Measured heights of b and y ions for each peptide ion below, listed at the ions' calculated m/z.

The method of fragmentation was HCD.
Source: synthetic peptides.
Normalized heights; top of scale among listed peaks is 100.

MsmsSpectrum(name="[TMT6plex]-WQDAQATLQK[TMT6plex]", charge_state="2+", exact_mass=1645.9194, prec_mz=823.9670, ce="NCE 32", mz_values=np.array([376.276,416.250,504.334,544.308,617.418,659.335,718.466,730.372,789.503,858.431,917.562,929.468,988.599,1030.516,1103.626,1143.600,1231.684,1271.658]), intensity_values=np.array([46,41,35,24,24,100,26,21,31,32,16,24,57,20,21,13,24,14]), annotation=["y1","b1","y2","b2","y3","b3","y4","b4","y5","b5","y6","b6","y7","b7","y8","b8","y9","b9"])

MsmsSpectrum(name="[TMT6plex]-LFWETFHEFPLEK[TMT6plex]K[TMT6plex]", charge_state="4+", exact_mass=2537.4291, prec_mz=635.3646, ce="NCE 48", mz_values=np.array([343.254,367.270,376.276,431.792,488.334,490.323,536.860,595.813,610.394,660.335,674.916,676.402,733.534,743.445,805.445,906.492,975.660,1053.561,1072.713,1219.781]), intensity_values=np.array([100,17,43,11,12,99,81,3,24,2,8,44,7,3,56,36,3,11,7,1]), annotation=["b1","y2 2+","y1","y3 2+","y4 2+","b2","y5 2+","b7 2+","y6 2+","b8 2+","y7 2+","b3","y2","y8 2+","b4","b5","y4","b6","y5","y6"])

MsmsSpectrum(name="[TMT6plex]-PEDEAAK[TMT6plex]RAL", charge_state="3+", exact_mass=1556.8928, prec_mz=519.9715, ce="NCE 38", mz_values=np.array([132.102,203.139,358.753,359.240,394.271,429.790,456.266,494.311,551.825,571.292,600.337,771.372,842.409]), intensity_values=np.array([6,5,2,3,3,44,15,100,14,75,19,9,2]), annotation=["y1","y2","y4 2+","y3","y5 2+","y6 2+","b2","y7 2+","y8 2+","b3","b7 2+","b5","b6"])

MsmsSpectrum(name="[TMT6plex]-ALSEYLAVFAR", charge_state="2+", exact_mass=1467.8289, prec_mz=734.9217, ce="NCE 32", mz_values=np.array([175.119,246.156,301.207,393.224,414.291,492.293,501.323,563.330,630.366,676.414,793.429,839.477,906.513,968.520,977.551,1055.552,1076.619,1168.636,1223.687,1294.724]), intensity_values=np.array([79,11,88,16,61,11,22,15,52,16,59,45,49,20,100,75,71,71,23,28]), annotation=["y1","y2","b1","y3","b2","y4","b3","y5","b4","y6","b5","y7","b6","y8","b7","y9","b8","y10","b9","b10"])

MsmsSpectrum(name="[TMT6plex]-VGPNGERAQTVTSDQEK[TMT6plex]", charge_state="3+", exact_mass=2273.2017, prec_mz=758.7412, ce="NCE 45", mz_values=np.array([329.239,376.276,386.260,470.264,505.318,505.783,569.812,597.356,620.336,633.377,654.377,669.870,720.394,746.402,748.404,763.910,783.420,821.423,835.436,885.453,936.484,944.982,949.974,973.492,1035.552,1136.600,1264.658,1335.695,1641.839]), intensity_values=np.array([93,100,73,15,38,4,6,38,5,67,32,5,4,6,22,4,45,31,30,4,45,4,3,7,14,12,3,6,6]), annotation=["b1","y1","b2","b7 2+","y2","b8 2+","b9 2+","b4","b10 2+","y3","b5","b11 2+","b12 2+","y11 2+","y4","b13 2+","b6","b14 2+","y5","b15 2+","y6","y15 2+","b16 2+","y16 2+","y7","y8","y9","y10","b14"])

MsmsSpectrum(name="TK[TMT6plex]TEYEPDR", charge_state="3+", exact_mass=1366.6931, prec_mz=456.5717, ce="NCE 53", mz_values=np.array([175.119,194.103,290.146,387.199,459.313,516.241,560.361,679.305,689.403]), intensity_values=np.array([100,2,10,43,38,4,5,6,2]), annotation=["y1","y3 2+","y2","y3","b2","y4","b3","y5","b4"])

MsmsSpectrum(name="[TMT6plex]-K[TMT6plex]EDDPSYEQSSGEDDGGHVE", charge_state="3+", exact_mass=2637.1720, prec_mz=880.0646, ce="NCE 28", mz_values=np.array([247.129,384.188,416.252,441.209,473.766,498.231,522.292,565.808,613.258,647.340,711.861,728.285,775.891,819.407,862.923,891.433,914.349,946.525,955.955,1001.381,1013.468,1070.982,1088.413,1099.492,1128.003,1216.471,1692.662]), intensity_values=np.array([2,5,18,2,100,8,2,3,6,5,11,3,11,7,6,2,4,6,5,4,9,9,4,3,11,2,5]), annotation=["y2","y3","b3 2+","y4","b4 2+","y5","b5 2+","b6 2+","y6","b7 2+","b8 2+","y7","b9 2+","b10 2+","b11 2+","b12 2+","y9","b4","b13 2+","y10","b14 2+","b15 2+","y11","b16 2+","b17 2+","y12","y16"])

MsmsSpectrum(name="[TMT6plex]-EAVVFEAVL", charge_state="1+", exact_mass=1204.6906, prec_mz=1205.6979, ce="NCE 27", mz_values=np.array([359.213,430.250,529.318,628.387,775.455,904.498,975.535,1074.603]), intensity_values=np.array([9,15,49,74,39,71,92,100]), annotation=["b1","b2","b3","b4","b5","b6","b7","b8"])

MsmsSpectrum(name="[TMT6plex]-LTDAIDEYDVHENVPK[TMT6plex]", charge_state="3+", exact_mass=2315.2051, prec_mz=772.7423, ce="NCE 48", mz_values=np.array([343.254,376.276,444.302,473.328,559.329,572.397,630.366,686.440,743.450,815.482,858.477,987.520,1265.610]), intensity_values=np.array([24,32,11,100,86,6,47,3,11,4,27,9,7]), annotation=["b1","y1","b2","y2","b3","y3","b4","y4","b5","y5","b6","b7","b9"])

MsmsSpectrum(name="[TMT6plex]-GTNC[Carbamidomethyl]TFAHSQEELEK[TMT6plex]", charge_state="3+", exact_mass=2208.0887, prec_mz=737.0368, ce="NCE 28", mz_values=np.array([287.192,376.276,388.239,502.282,505.318,559.766,603.282,614.822,618.402,650.341,662.313,667.311,723.875,731.833,747.445,763.361,796.354,852.896,854.414,876.488,910.429,911.436,917.417,981.466,1004.546,1091.578,1118.525,1205.557,1228.637,1299.674]), intensity_values=np.array([7,49,2,3,52,100,82,69,61,19,7,48,6,79,83,23,65,26,3,55,34,11,24,82,37,77,12,2,12,7]), annotation=["b1","y1","b2","b3","y2","b8 2+","b9 2+","y8 2+","y3","y9 2+","b4","b10 2+","y10 2+","b11 2+","y4","b5","b12 2+","b13 2+","y12 2+","y5","b6","y13 2+","b14 2+","b7","y6","y7","b8","b9","y8","y9"])

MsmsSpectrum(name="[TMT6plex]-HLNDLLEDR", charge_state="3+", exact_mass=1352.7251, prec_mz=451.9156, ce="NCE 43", mz_values=np.array([175.119,184.118,240.660,290.146,297.682,355.195,367.229,419.188,480.313,532.273,594.356,645.357,709.383,760.384,874.427]), intensity_values=np.array([47,14,4,30,19,23,100,18,13,21,4,7,12,3,1]), annotation=["y1","b1 2+","b2 2+","y2","b3 2+","b4 2+","b1","y3","b2","y4","b3","y5","b4","y6","y7"])

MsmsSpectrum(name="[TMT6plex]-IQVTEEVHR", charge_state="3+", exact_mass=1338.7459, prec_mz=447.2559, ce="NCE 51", mz_values=np.array([156.593,175.119,312.178,343.254,411.246,471.313,540.289,570.381,669.331,671.429,770.379]), intensity_values=np.array([5,52,15,100,11,71,7,5,3,2,1]), annotation=["y2 2+","y1","y2","b1","y3","b2","y4","b3","y5","b4","y6"])

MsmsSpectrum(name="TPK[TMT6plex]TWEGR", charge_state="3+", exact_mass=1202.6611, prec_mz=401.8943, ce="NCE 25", mz_values=np.array([175.119,199.108,232.140,278.686,324.659,329.210,361.183,422.250,503.288,547.262,551.814,556.366,648.310,657.413]), intensity_values=np.array([33,21,22,44,9,15,64,5,100,60,60,12,64,5]), annotation=["y1","b2","y2","b3 2+","y5 2+","b4 2+","y3","b5 2+","y6 2+","y4","y7 2+","b3","y5","b4"])